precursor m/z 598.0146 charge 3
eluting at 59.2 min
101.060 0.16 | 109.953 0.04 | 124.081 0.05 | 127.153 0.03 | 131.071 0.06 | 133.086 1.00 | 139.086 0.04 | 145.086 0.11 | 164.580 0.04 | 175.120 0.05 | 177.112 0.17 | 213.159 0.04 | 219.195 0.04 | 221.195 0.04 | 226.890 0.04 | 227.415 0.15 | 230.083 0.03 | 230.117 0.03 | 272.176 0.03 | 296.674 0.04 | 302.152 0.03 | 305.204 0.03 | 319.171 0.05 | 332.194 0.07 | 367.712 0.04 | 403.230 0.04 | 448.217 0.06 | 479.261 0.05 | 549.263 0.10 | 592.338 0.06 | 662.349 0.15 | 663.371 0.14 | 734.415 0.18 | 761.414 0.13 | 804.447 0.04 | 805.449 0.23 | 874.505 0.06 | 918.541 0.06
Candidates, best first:
* [iTRAQ8plex]-C[Propionamide]LAAALIVLTESGR (confidence 90%)
Chemical formula: C71[13C]7H138N21[15N]O23S | Monoisotopic mass: 1791.0231 Da | Precursor error: -0.6 ppm | Bond coverage: 12 of 13 | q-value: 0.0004 | Order not fixed by the main ion series: S12-G13
Fragment annotation:
175.12	y1
319.17	y3
448.22	y4
549.26	y5
662.35	y6
761.41	y7
874.51	y8
479.26	b1
592.34	b2
663.37	b3
734.42	b4
805.45	b5
918.54	b6

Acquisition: This one is from Capra hircus. Sample details: strain: Anhui white goat; material: ovary; itraq mix: prepubertal and pubertal ovaries. Digestion enzyme: trypsin. Data were collected on Q Exactive HF.